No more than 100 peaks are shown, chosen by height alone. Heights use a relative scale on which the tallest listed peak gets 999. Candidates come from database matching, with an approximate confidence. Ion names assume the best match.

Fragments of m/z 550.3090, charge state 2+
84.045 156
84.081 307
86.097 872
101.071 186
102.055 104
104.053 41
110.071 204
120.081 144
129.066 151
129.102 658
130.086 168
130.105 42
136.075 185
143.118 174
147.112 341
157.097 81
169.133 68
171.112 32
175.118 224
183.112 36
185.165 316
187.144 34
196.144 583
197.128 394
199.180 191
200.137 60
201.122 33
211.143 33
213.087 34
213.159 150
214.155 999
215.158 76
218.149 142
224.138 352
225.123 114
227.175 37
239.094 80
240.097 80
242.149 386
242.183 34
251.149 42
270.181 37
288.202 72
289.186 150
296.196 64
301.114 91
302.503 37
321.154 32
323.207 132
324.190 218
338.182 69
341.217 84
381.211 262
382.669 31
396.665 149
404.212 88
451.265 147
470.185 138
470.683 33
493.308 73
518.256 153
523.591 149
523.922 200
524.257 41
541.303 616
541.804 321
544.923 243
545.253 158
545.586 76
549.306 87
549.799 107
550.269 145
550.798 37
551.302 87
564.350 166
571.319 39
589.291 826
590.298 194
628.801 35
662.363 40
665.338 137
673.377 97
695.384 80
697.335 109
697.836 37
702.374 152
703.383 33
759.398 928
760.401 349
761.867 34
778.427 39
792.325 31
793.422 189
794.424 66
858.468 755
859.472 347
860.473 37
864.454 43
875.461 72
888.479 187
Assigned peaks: y1 (147.112) | y2 (218.149) | y3 (289.186) | y4 (404.212) | y5 (518.256) | y6 (589.291) | y7 (702.374) | y8 (759.398) | y9 (858.468) | b2 (242.149) | b3 (341.217) | y1-18 (129.102) | y1-17 (130.086) | y2-18 (200.137) | y2-17 (201.122) | b2-18 (224.138) | b2-17 (225.123) | b3-18 (323.207) | b3-17 (324.190) | b4-17 (381.211) | b5-18 (493.308) | b6-18 (564.350) | b8-18 (793.422) | b9-18 (864.454) | a1 (101.071) | a2 (214.155) | p-18^2 (541.303) | int. GI-28 (143.118) | int. VG (157.097) | int. GI (171.112) | int. IV-28 (185.165) | int. IV (213.159) | int. IVG (270.181) | int. AND (301.114) | immonium Q-17 (84.045) | immonium K-17 (84.081) | immonium L/I (86.097) | y1-18+i (130.105) | a2+i (215.158) | p-18^2+i (541.804) | y6+i (590.298) | y7+i (703.383) | y8+i (760.401) | b8-18+i (794.424) | y9+i (859.472) | y9+2i (860.473)
Putative IDs:
#1 QIVGIANDAAK (very high, 99%)
Modifications: none | Molecular formula: C47H82N14O16 | Explained intensity: 68% | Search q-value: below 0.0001 | Protein match: Caprin-1 dimerization domain-containing protein (A0A7M7Q8K7) | Position in protein: 81-91 | Measured neutral mass: 1098.603 Da | Stretches of unproven order: Q1-I2

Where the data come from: The analysed material came from Nasonia vitripennis. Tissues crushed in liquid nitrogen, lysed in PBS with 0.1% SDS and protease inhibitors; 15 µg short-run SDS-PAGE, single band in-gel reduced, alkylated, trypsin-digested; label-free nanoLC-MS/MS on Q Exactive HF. Enzyme: trypsin. What were the spectra measured on? Q Exactive HF.